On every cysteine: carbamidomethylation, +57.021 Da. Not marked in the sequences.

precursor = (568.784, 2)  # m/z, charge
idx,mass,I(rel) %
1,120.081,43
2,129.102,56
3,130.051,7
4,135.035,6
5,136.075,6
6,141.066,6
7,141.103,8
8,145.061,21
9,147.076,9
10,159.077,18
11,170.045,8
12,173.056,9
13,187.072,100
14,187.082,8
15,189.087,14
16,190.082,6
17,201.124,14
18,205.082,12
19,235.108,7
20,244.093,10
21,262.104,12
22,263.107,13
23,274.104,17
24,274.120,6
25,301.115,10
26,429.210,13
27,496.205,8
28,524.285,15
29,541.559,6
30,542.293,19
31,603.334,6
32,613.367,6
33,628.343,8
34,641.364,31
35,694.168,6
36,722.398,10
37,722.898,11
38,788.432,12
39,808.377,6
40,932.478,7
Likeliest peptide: DGQKIVFSGEG
Match confidence: very high, 99%
Mods: none | Chemical formula: C49H77N13O18 | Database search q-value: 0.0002 | Neutral mass: 1135.553 Da
Ions assigned:
mz,ion
205.08,y(2)
262.10,y(3)
496.21,y(5)
173.06,b(2)
301.12,b(3)
429.21,b(4)
542.29,b(5)
641.36,b(6)
788.43,b(7)
932.48,b(9)
187.07,y(2)-H2O
244.09,y(3)-H2O
524.29,b(5)-H2O
145.06,a(2)
613.37,a(6)
235.11,internal FS
274.10,internal SGE
120.08,imm(F)

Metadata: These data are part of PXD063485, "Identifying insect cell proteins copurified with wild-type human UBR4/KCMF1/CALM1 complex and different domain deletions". In terms of species, the sample is from Trichoplusia ni. Conditions of this sample: strain: High Five cells; material: purified recombinant human UBR4/KCMF1/CALM1 complex with copurified insect proteins; extract: HisTrap affinity and size-exclusion purification. Proteolytic enzyme: Asp-N. Instrument and fragmentation method: Orbitrap Exploris 480, HCD.